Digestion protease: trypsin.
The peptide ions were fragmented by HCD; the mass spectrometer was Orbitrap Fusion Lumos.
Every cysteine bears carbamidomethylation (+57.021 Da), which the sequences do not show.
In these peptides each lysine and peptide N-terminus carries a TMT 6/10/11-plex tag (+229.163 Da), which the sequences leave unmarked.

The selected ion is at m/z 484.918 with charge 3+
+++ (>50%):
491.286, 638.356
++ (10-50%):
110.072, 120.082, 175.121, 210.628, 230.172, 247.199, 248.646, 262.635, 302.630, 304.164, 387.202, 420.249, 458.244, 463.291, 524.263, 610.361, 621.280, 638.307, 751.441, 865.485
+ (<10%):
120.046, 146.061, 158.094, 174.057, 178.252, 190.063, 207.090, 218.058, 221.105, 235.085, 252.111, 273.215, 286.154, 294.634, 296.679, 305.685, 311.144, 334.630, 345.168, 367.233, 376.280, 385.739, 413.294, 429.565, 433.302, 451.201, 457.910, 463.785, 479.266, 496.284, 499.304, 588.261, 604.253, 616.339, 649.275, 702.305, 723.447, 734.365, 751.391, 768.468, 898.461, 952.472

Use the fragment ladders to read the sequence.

The precursor's neutral mass is 1451.732 Da, given m/z 484.918 and charge 3+.

y series, read from the C-terminus, starting from water plus a proton (19.018):
y1 175.121: +156.103 = R
y2 304.164: +129.043 = E
y3 451.201: +147.037 = M(+15.99)
y4 588.261: +137.060 = H
y5 702.305: +114.044 = N
What remains between the final y ion and the whole peptide (MH+)? 750.43 = an unresolved gap

b series, read from the N-terminus, beginning at a proton (1.007):
b1 420.249: +419.242 = W(+3.99) with the terminal +229.16
b2 491.286: +71.037 = A
b3 638.356: +147.070 = F
b4 751.441: +113.085 = L/I
b5 865.485: +114.044 = N

For the matched peptide, W[+3.9949]AFINHM[+15.9949]ER, the calculated mass is 1451.718 Da. These steps cannot tell L from I.

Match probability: 90%
Fragment annotation: 175.121 y1 | 304.164 y2 | 451.201 y3 | 588.261 y4 | 294.634 y4^2 | 702.305 y5 | 420.249 b1 | 491.286 b2 | 638.356 b3 | 751.441 b4 | 865.485 b5 | 158.094 y1-NH3 | 286.154 y2-H2O | 387.202 y3-CH4SO | 524.263 y4-CH4SO | 262.635 y4-CH4SO^2 | 638.307 y5-CH4SO | 751.391 y6-CH4SO | 898.461 y7-CH4SO | 463.291 a2 | 610.361 a3 | 723.447 a4 | 252.111 int(NH) | 110.072 imm(H) | 120.082 imm(F) | 230.172 cleaved tag